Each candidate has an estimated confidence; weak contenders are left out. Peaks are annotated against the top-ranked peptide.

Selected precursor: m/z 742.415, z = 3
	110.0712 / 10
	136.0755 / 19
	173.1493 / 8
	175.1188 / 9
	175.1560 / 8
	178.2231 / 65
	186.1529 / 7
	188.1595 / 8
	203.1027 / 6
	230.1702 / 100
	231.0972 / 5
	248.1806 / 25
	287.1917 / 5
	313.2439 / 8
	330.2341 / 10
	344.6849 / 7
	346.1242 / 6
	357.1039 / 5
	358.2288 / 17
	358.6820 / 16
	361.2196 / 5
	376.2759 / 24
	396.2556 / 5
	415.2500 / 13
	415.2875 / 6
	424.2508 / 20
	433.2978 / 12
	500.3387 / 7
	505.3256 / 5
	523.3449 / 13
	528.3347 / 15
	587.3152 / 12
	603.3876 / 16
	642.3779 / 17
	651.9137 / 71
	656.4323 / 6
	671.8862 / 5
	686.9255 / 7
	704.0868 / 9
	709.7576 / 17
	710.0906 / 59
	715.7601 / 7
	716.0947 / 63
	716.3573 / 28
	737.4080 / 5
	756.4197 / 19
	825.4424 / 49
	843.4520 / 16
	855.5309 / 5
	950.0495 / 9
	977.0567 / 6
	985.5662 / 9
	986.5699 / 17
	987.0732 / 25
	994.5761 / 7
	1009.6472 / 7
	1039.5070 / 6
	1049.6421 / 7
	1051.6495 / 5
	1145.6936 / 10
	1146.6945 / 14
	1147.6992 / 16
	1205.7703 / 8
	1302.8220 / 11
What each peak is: 376.2759 [y1 +K(tmt)], 523.3449 [y2 +F], 1009.6472 [y4 +K(tmt)E], 505.3256 [y4^2], 1205.7703 [y6 +PV], 603.3876 [y6^2], 1302.8220 [y7 +P], 651.9137 [y7^2], 358.2288 [b1 +(tmt)-Q], 415.2500 [b2 +G], 528.3347 [b3 +L], 642.3779 [b4 +N], 756.4197 [b5 +N], 825.4424 [b6-98], 330.2341 [a1], 500.3387 [a3], 709.7576 [p-98^3], 230.1702 [cleaved tag]
Proposed peptides:
  (tmt)-QGLNNS(ph)PPVK(tmt)EFK(tmt) (confident)
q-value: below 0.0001 | From protein: Tuberin (Tsc2, Q61037) | Location: 955-967 | Organism: Mus musculus

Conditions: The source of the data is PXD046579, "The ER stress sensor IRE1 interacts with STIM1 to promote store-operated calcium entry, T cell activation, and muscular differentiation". Organism: Mus musculus. Recorded for this sample: strain: mouse embryonic fibroblasts; material: cells; medium: 25 mM glucose medium; extract: Fe-NTA phosphopeptide enrichment; mixed genotypes: IRE1 knockout and IRE1 knockout with IRE1-HA re-expression. Proteins were subjected to digestion with trypsin. MS instrument: Orbitrap Fusion Lumos | fragmentation: HCD.